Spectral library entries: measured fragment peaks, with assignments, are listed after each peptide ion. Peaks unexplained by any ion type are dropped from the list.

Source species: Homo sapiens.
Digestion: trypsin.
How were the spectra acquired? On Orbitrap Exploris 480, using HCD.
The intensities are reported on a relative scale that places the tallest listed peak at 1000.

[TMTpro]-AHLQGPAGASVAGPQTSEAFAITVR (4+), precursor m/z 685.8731
110.071:605 (Imm-H)
112.087:113 (Imm-R-17)
120.081:337 (Imm-F)
158.092:139 (y1-17)
175.119:777 (y1)
226.119:484 (internal-GPA)
257.159:192 (b2(2+))
283.140:192 (internal-QGP)
305.215:432 (whole tag)
375.235:131 (y3)
376.252:347 (b1)
377.731:184 (b4(2+))
406.241:542 (b5(2+))
454.767:111 (b6(2+))
488.319:165 (y4)
490.286:418 (b7(2+))
513.310:436 (b2)
518.797:549 (b8(2+))
554.315:547 (b9(2+))
559.356:265 (y5)
588.826:1000 (b10-18(2+))
597.831:566 (b10(2+))
626.393:280 (b3)
638.360:335 (b11-18(2+))
682.884:159 (b12(2+))
706.424:365 (y6)
711.401:128 (b13(2+))
754.454:290 (b4)
777.461:426 (y7)
811.477:178 (b5)
906.504:215 (y8)
993.537:388 (y9)
1094.583:373 (y10)
How sure: high, 99%

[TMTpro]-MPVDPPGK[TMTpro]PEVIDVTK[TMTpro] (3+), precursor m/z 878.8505
227.102:51 (internal-PE)
305.214:428 (whole tag)
312.155:99 (internal-PVD)
326.171:45 (internal-PEV)
408.260:339 (a1)
436.255:1000 (b1)
451.320:331 (y1)
490.331:36 (internal-GK[TMTpro])
533.309:29 (b2)
552.367:198 (y2)
554.281:37 (internal-PEVID)
587.383:61 (internal-PGK[TMTpro])
604.381:63 (a3)
632.376:110 (b3)
651.436:207 (y3)
684.436:298 (internal-PPGK[TMTpro])
715.919:40 (b8(2+))
747.403:881 (b4)
766.463:146 (y4)
819.010:19 (y9(2+))
847.521:63 (y10(2+))
861.534:19 (y5-18)
896.046:102 (y11(2+))
910.531:68 (internal-PPGK[TMTpro]PE)
912.547:20 (internal-PGK[TMTpro]PEV)
944.573:352 (y12(2+))
978.617:54 (y6)
1186.702:21 (y8-18)
1204.710:291 (y8)
How sure: high, 99%

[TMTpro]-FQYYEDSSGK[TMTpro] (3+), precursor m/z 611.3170
136.076:746 (Imm-Y)
305.214:450 (whole tag)
451.319:417 (y1)
452.282:132 (b1)
508.341:174 (y2)
577.361:78 (y3-18)
580.341:318 (b2)
595.373:1000 (y3)
682.406:31 (y4)
715.410:102 (a3)
743.404:214 (b3)
797.434:29 (y5)
906.471:28 (b4)
How sure: high, 99%